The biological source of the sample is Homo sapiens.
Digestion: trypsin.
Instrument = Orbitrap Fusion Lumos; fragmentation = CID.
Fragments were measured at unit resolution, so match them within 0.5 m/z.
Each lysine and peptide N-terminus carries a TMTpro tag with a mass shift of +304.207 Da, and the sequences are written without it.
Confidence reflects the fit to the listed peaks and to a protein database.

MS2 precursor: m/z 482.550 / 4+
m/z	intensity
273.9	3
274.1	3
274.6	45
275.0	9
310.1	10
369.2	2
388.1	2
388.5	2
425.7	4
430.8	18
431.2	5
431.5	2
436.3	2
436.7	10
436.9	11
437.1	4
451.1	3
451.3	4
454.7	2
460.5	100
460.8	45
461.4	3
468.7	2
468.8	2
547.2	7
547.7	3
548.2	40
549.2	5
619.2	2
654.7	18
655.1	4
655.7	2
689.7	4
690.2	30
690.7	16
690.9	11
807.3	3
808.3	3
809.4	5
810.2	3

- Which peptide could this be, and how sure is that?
  KLNESQAPK [confident, 99%]

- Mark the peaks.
    451.3 y1 +K
  548.2 y2 +P
  274.6 y2²⁺
  310.1 y3²⁺ +A
  654.7 b6²⁺
  690.2 b7²⁺ +A
  549.2 y2 13C

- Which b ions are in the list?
  b6 and b7.